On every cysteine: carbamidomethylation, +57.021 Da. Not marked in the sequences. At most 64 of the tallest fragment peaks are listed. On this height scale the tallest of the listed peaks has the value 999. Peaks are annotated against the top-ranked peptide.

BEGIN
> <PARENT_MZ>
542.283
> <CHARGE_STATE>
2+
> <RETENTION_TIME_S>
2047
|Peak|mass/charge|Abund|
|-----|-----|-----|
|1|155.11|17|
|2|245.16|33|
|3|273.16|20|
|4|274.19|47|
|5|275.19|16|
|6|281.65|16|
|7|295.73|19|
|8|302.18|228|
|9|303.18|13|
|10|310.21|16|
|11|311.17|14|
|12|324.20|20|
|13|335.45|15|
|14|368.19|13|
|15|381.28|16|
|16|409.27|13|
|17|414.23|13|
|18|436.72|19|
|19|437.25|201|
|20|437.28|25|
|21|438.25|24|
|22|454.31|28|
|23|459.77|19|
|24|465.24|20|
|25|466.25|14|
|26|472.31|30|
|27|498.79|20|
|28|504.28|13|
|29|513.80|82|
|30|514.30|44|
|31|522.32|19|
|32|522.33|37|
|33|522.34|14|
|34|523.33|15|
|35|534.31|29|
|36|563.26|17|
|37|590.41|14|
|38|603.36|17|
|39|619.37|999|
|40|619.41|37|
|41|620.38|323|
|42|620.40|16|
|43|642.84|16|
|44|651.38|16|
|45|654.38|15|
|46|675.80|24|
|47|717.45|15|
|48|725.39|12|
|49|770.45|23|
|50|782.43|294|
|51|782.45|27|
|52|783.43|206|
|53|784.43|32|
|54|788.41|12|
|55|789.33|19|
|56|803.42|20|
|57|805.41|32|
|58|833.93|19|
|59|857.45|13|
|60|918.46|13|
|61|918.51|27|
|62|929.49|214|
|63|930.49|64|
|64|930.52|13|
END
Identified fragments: 522.33 [y4]; 619.37 [y5]; 782.43 [y6]; 929.49 [y7]; 513.80 [y8²⁺]; 302.18 [b3]; 805.41 [b7]; 918.51 [b8]; 274.19 [a3]; 437.25 [a4]; 534.31 [a5]; 930.49 [y7 iso1]
Putative peptide: GPFYPSRLF (secure, 99%)
PTMs: none | Chemical formula: C54H74N12O12 | Matched intensity: 60% | Backbone bonds with an ion: 7 of 8 | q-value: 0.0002 | Neutral mass: 1082.551 Da | Residues the ladder does not order: S6-R7

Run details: This one is from Homo sapiens. The sample: material: neural retina; clinical group: healthy (no visual impairment). Proteolytic enzyme: chymotrypsin. Acquisition instrument: timsTOF Pro 2. Fragment m/z values are accurate only to about 0.5.